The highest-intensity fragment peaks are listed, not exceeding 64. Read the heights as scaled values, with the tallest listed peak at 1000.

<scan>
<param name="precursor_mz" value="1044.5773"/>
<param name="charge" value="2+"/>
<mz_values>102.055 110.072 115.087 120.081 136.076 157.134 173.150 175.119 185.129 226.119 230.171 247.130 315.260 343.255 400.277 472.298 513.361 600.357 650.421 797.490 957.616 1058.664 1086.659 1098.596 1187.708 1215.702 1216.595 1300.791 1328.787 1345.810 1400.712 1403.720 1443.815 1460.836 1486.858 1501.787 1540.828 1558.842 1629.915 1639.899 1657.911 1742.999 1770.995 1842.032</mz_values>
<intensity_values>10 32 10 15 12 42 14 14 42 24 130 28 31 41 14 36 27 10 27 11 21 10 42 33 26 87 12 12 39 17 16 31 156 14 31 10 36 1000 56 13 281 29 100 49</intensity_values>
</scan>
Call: [TMT6plex]-IEQK[TMT6plex]EELDDVIALD (very strong, 99%)
Modifications: a TMT 6/10/11-plex tag on the N-terminus and a TMT 6/10/11-plex tag on K4 | Monoisotopic mass: 2087.1404 Da | Protein: SUMO-activating enzyme subunit 2 (UBA2, Q9UBT2) | Position in protein: 627-640 | Order taken from the database: L13-D14
Explained peaks:
247.130 y2
343.255 b1
472.298 b2
600.357 b3
957.616 b4
1086.659 b5
1215.702 b6
1328.787 b7
1443.815 b8
1558.842 b9
1657.911 b10
1770.995 b11
1842.032 b12
1540.828 b9-H2O
1639.899 b10-H2O
315.260 a1
1058.664 a5
1187.708 a6
1300.791 a7
1629.915 a10
1742.999 a11
157.134 IA-CO internal
185.129 IA internal
102.055 imm. E
230.171 cleaved tag

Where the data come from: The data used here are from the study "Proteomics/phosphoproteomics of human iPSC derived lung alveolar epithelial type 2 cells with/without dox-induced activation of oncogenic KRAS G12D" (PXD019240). Sample origin: Homo sapiens. Experimental condition: strain: iPSC line with NKX2-1 GFP and SFTPC tdTomato reporters; material: iPSC-derived alveolar epithelial type 2 cells; genotype: doxycycline-inducible KRAS G12D in AAVS1; extract: whole proteome; tmt mix: doxycycline vs vehicle. Proteolytic enzyme: trypsin. Which instrument? Q Exactive HF-X. Fragment m/z values are singly charged equivalents where a charge could be assigned, and as recorded otherwise.